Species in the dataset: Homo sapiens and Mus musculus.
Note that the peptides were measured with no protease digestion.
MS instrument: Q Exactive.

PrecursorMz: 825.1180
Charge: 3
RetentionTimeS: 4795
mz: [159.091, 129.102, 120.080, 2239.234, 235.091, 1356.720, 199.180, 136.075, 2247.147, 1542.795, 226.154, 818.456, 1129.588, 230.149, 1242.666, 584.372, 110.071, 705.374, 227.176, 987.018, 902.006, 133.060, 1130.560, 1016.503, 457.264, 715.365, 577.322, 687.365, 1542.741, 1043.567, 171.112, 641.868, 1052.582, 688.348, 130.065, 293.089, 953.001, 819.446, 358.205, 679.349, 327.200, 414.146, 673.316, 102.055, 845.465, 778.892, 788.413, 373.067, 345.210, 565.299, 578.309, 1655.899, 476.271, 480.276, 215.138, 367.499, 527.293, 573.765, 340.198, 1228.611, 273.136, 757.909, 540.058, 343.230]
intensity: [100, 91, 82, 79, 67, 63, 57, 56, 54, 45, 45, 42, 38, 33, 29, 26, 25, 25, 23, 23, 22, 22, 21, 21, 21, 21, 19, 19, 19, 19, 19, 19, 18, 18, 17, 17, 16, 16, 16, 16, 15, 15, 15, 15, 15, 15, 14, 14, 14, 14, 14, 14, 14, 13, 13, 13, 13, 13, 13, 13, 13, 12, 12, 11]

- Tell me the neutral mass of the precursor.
  The m/z less the proton mass (1.00728), all multiplied by 3, is 2472.332 Da.

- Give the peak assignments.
  235.091 [y2 +TD], 476.271 [y4 +KI], 577.322 [y5 +T], 705.374 [y6 +Q], 818.456 [y7 +I], 953.001 [y16 2+], 2247.147 [y19 +DNL], 227.176 [b2 +IL], 1129.588 [b10], 565.299 [b10 2+], 1242.666 [b11 +I], 1356.720 [b12 +N], 1542.795 [b13 +W], 1655.899 [b14 +L], 2239.234 [b19], 687.365 [y6-H2O], 688.348 [y6-NH3], 457.264 [y8-H2O 2+], 199.180 [a2], 819.446 [p-NH3 3+], 215.138 [internal-IT], 230.149 [internal-TK], 340.198 [internal-QTK-H2O], 343.230 [internal-TKI], 358.205 [internal-QTK], 527.293 [internal-INWL], 120.080 [imm F], 159.091 [imm W]

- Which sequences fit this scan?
  ILDNLAARDFINWLIQTKITD, probability 99%